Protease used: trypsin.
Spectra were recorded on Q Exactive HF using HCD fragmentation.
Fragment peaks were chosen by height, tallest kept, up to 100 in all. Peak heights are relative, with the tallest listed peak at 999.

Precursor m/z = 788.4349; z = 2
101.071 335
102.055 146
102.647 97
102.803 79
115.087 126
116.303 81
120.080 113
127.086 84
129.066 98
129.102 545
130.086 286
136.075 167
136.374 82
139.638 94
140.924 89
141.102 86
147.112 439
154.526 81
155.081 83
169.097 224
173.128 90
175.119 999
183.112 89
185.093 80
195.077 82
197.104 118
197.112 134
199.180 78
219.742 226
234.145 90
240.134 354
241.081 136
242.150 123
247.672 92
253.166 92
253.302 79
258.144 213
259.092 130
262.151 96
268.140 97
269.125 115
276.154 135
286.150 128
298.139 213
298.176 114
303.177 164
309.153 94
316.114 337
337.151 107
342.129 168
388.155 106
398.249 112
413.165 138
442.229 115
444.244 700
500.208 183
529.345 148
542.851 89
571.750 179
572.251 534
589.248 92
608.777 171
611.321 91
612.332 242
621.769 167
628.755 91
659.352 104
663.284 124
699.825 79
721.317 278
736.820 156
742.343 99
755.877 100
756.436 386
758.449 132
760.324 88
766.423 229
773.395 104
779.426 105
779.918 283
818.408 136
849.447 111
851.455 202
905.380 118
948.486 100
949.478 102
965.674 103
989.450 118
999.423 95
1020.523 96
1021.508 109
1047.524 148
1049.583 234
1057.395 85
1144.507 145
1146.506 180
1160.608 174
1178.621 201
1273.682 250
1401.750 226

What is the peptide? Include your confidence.
GAIREYQTQLIQR
Confidence: firm
Could also be: nothing close

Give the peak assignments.
a2 (101.07) | imm E (102.06) | b2 (129.07) | imm Y (136.08) | y1 (175.12) | b3 (242.15) | y2-NH3 (286.15) | y2 (303.18) | b4 (398.25) | y4 (529.35) | y10-NH3^2+ (659.35) | y6 (758.45) | p-H2O^2+ (779.43) | p-NH3^2+ (779.92) | b7 (818.41) | b9 (1047.52) | y8 (1049.58) | b10 (1160.61) | y9 (1178.62) | b11 (1273.68) | b12 (1401.75)

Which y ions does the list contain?
y1, y2, y4, y6, y8 and y9.